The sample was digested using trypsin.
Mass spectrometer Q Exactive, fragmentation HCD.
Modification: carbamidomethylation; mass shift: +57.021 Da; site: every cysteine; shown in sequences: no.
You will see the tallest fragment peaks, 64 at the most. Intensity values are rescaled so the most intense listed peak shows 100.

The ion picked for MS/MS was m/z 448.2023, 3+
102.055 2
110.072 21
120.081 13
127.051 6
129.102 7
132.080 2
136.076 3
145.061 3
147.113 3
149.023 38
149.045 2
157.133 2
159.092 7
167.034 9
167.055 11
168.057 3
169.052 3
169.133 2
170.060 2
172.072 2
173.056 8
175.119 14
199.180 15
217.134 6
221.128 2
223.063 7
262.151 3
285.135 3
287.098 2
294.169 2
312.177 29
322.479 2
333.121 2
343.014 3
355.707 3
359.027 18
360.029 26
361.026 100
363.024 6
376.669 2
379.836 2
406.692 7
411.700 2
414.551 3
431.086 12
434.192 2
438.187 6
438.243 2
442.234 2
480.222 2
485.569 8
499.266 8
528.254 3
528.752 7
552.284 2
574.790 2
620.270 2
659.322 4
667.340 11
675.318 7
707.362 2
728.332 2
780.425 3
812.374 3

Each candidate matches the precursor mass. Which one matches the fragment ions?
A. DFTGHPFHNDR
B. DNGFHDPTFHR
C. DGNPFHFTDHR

C. Compare the matched b and y ions: 1 for A, 4 for B and 10 for C.

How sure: 0.99
Matched peaks: 110.072 -> immonium H | 120.081 -> immonium F | 145.061 -> a2+ | 173.056 -> b2+ | 175.119 -> y1+ | 287.098 -> b3+ | 312.177 -> y2+ | 406.692 -> y6++ | 480.222 -> y7++ | 528.254 -> y4+ | 528.752 -> y8++ | 675.318 -> y5+ | 812.374 -> y6+